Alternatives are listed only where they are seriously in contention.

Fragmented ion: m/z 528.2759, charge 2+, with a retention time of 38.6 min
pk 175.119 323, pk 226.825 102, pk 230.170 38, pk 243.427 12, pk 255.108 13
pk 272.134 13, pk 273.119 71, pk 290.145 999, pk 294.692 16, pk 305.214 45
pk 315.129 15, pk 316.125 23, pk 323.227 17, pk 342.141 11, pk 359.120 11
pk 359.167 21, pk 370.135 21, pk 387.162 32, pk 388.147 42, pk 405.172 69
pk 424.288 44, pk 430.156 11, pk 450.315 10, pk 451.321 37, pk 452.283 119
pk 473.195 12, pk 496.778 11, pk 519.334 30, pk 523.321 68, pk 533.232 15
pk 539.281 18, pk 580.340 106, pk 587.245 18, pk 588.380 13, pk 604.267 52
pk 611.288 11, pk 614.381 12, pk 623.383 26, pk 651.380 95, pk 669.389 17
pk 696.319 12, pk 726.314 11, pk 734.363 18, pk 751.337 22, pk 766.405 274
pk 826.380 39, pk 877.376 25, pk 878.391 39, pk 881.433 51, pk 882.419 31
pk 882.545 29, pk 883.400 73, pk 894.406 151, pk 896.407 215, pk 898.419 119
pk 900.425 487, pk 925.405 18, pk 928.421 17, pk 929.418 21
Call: (tmtpro)-FAGAN(deam)DR (prob. 99%)
PTMs: a TMTpro tag on the N-terminus and deamidation on N5
Formula: C39[13C]7H71N11[15N]2O15
Precursor error: +0.4 ppm
Matched intensity: 58%
Backbone bonds with an ion: 6 of 6
Stretches of unproven order: none
Assigned peaks: 175.119 y1 | 290.145 y2 | 405.172 y3 | 533.232 y5 | 604.267 y6 | 452.283 b1 | 523.321 b2 | 580.340 b3 | 651.380 b4 | 766.405 b5 | 881.433 b6 | 272.134 y2-H2O | 273.119 y2-NH3 | 387.162 y3-H2O | 388.147 y3-NH3 | 587.245 y6-NH3 | 424.288 a1 | 623.383 a4 | 315.129 int. AGAN(deam) | 359.120 int. GAN(deam)D | 305.214 whole tag

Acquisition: The sample was digested using trypsin. Spectra from Orbitrap Fusion Lumos.